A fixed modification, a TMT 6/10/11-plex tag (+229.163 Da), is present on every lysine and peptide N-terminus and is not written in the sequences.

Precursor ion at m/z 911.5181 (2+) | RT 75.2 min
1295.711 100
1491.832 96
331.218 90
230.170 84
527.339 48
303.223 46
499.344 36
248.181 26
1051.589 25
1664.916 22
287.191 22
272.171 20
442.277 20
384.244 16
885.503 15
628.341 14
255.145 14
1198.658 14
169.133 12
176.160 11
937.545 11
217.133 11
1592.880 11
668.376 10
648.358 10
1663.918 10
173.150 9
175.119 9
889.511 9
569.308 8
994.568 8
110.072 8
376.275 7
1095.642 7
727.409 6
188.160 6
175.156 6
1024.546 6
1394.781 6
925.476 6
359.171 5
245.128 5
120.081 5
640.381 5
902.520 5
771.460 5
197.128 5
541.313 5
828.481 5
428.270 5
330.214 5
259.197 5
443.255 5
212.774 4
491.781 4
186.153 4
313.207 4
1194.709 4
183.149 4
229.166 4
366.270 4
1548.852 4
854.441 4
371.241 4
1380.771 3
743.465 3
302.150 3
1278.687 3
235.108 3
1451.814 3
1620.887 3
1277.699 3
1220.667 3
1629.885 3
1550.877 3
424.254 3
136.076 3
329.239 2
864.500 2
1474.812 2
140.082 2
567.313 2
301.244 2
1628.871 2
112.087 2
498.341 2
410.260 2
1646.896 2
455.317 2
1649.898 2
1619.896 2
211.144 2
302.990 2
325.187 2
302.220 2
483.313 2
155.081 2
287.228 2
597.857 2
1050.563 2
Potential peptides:
- TPVPFGGPLVGEAVPR, near certain, 99%
Chemical formula: C82[13C]4H137N20[15N]O22; Theoretical neutral mass: 1821.0352 Da; Precursor mass error: -7.4 ppm; Matched intensity: 73%; Backbone bonds with an ion: 13 of 15; From protein: Myozenin 3 (MYOZ3, F7CA91); Residues: 221-236; Precursor neutral mass: 1821.022 Da; Stretches of unproven order: P8-L9, G11-E12
Assigned peaks:
- 112.087: imm(R-NH3)
- 120.081: imm(F)
- 155.081: int GP
- 169.133: int PV-CO
- 175.119: y1
- 183.149: int PL-CO
- 197.128: int PV
- 211.144: int PL
- 217.133: int PF-CO
- 230.170: cleaved tag
- 245.128: int PF
- 255.145: y2-NH3
- 272.171: y2
- 302.150: int PFG
- 303.223: a1
- 325.187: int GGPL
- 331.218: b1
- 359.171: int PFGG
- 371.241: y3
- 410.260: b2-H2O
- 428.270: b2
- 442.277: y4
- 499.344: a3
- 527.339: b3
- 567.313: int PLVGEA
- 569.308: int PFGGPL
- 628.341: y6
- 648.358: y13++
- 727.409: y7
- 743.465: a5
- 771.460: b5
- 828.481: b6
- 885.503: b7
- 902.520: precursor-H2O++
- 937.545: y9
- 994.568: y10
- 1051.589: y11
- 1095.642: b9
- 1194.709: b10
- 1198.658: y12
- 1277.699: y13-H2O
- 1278.687: y13-NH3
- 1295.711: y13
- 1380.771: b12
- 1394.781: y14
- 1451.814: b13
- 1474.812: y15-NH3
- 1491.832: y15
- 1550.877: b14

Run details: Organism of origin: Equus caballus. The sample: strain: Warmblood; material: gluteus medius muscle; mixed groups: myofibrillar myopathy and control horses in one TMT10 set; extract: RIPA buffer protein extract, tryptic peptides. For digestion, trypsin was used. Instrument = Q Exactive HF.